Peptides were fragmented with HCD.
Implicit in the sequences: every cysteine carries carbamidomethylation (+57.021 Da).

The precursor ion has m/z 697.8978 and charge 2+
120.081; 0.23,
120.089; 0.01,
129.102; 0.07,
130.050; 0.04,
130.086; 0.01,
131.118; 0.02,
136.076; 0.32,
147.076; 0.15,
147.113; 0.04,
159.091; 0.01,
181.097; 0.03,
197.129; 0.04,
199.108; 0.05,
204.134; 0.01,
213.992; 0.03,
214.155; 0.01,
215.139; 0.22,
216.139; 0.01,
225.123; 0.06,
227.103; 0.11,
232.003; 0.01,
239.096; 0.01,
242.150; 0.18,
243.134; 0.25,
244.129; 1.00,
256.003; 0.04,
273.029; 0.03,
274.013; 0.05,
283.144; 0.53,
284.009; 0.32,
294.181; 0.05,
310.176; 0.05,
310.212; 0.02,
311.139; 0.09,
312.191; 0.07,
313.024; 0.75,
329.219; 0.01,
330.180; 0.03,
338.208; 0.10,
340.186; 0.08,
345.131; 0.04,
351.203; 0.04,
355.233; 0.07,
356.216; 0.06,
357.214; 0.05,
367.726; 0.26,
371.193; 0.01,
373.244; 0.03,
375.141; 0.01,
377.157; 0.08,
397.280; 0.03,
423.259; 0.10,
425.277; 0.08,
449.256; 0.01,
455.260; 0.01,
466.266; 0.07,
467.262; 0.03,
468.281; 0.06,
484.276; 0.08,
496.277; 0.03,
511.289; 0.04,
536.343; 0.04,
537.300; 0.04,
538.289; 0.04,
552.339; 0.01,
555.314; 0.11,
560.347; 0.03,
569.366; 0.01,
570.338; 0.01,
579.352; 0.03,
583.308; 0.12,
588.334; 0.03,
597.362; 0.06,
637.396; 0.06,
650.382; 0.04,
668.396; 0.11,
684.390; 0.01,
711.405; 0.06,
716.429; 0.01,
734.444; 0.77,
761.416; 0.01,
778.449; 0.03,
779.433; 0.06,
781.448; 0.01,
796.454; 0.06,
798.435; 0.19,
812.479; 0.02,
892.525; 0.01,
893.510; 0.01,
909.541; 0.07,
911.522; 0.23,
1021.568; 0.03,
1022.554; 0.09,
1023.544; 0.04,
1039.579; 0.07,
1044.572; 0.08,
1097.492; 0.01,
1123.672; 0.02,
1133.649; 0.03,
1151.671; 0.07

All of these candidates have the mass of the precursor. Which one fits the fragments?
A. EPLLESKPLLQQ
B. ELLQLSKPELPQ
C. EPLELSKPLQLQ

ELLQLSKPELPQ, candidate B. Matched ions (b and y): 3 for A, 16 for B and 3 for C.

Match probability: 0.99
Peak annotations:
147.076 → y1
244.129 → y2
357.214 → y3
583.308 → y5
711.405 → y6
798.435 → y7
911.522 → y8
1039.579 → y9
243.134 → b2
356.216 → b3
484.276 → b4
597.362 → b5
684.390 → b6
812.479 → b7
909.541 → b8
1151.671 → b10
130.050 → y1-17
227.103 → y2-17
340.186 → y3-17
893.510 → y8-18
1022.554 → y9-17
225.123 → b2-18
338.208 → b3-18
466.266 → b4-18
579.352 → b5-18
1133.649 → b10-18
215.139 → a2
569.366 → a5
1123.672 → a10
329.219 → LSK internal
355.233 → LLQ internal
468.281 → KPEL internal